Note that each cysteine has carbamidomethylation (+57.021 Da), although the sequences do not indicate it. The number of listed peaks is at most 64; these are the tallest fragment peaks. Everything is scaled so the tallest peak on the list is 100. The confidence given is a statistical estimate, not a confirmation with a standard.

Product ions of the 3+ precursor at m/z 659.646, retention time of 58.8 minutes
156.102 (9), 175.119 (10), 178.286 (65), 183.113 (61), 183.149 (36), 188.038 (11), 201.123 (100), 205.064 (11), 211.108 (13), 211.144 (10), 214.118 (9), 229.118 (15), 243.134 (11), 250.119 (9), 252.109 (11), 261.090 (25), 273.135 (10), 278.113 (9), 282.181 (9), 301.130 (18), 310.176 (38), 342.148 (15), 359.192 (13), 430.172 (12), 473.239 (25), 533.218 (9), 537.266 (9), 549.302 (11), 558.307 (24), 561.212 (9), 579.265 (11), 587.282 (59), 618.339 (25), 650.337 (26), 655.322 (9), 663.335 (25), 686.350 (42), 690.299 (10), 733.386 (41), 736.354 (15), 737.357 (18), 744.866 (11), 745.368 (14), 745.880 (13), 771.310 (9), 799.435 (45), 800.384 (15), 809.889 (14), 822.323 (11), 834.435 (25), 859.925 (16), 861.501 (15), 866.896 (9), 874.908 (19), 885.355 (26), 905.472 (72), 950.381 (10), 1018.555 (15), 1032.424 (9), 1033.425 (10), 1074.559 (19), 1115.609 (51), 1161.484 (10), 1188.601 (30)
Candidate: EVMEYHNFQLVNYYK (confidence 99%)
PTMs: none
Formula: C92H129N21O26S
Intensity explained: 49%
Observed mass: 1975.916 Da
Identified fragments: a2 at 201.123 | b2-H2O at 211.108 | VN internal at 214.118 | b2 at 229.118 | NY-CO internal at 250.119 | HN internal at 252.109 | ME internal at 261.090 | YH-CO internal at 273.135 | NY internal at 278.113 | YH internal at 301.130 | y2 at 310.176 | b3-H2O at 342.148 | EYH internal at 430.172 | y3 at 473.239 | MEYH internal at 561.212 | y4 at 587.282 | y10^2+ at 663.335 | y5 at 686.350 | y11-NH3^2+ at 736.354 | y11^2+ at 744.866 | y11^2+ M+1 at 745.368 | b6-H2O at 771.310 | y6 at 799.435 | y12-H2O^2+ at 800.384 | y13^2+ at 874.908 | b7-H2O at 885.355 | b8-H2O at 1032.424 | b8-H2O M+1 at 1033.425 | y8 at 1074.559 | y9 at 1188.601

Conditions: The specimen is from Escherichia coli. Experimental condition: run type: fraction series; strain: K12; material: affinity pull-down eluate from cell lysate; genotype: SPA-tagged nusG; treatment: anti-FLAG pull-down, bait NusG; extract: sulfo-SDA crosslinked tryptic peptides, peptide size exclusion fraction; fraction: SEC fraction 10. Protease: trypsin. The instrument was Orbitrap Fusion Lumos.